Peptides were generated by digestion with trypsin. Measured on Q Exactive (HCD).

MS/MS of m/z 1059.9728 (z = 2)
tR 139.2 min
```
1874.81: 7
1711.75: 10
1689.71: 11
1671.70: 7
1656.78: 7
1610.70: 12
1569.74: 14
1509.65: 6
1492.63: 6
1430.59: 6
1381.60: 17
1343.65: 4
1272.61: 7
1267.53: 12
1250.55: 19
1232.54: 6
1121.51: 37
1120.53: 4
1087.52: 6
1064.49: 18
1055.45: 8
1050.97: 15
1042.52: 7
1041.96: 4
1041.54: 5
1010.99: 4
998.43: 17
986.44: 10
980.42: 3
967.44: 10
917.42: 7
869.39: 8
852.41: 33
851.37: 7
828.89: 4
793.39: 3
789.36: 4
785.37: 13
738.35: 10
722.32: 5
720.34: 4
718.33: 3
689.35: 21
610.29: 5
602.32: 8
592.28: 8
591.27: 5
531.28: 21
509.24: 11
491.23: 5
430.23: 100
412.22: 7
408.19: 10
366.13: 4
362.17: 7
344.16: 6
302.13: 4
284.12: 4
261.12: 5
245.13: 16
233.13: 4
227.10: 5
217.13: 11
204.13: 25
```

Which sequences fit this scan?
{"FPYTTQMEGPN(deam)YSATPEGK": 0.99}

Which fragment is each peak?
y2 = 204.13; y4 = 430.23; y5 = 531.28; y6 = 602.32; y7 = 689.35; y8 = 852.41; y9 = 967.44; y10 = 1064.49; y11 = 1121.51; y12 = 1250.55; y13 = 1381.60; y14 = 1509.65; y15 = 1610.70; y16 = 1711.75; y17 = 1874.81; y18^2 = 986.44; b2 = 245.13; b3 = 408.19; b4 = 509.24; b5 = 610.29; b6 = 738.35; b7 = 869.39; b8 = 998.43; b9 = 1055.45; b11 = 1267.53; b12 = 1430.59; b15 = 1689.71; y4-H2O = 412.22; y12-H2O = 1232.54; y14-NH3 = 1492.63; b4-H2O = 491.23; b5-H2O = 592.28; b6-H2O = 720.34; b8-H2O = 980.42; b15-H2O = 1671.70; a2 = 217.13; parent-H2O^2 = 1050.97; int(PE) = 227.10; int(PY-CO) = 233.13; int(PY) = 261.12; int(EGP) = 284.12; int(PYT-H2O) = 344.16; int(PYT) = 362.17; int(N(deam)YS) = 366.13; int(PYTTQM) = 722.32

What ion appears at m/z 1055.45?
The ion at m/z 1055.45 is b9, corresponding to the first 9 residues (FPYTTQMEG), charge 1+.

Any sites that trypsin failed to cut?
Missed cleavages: none.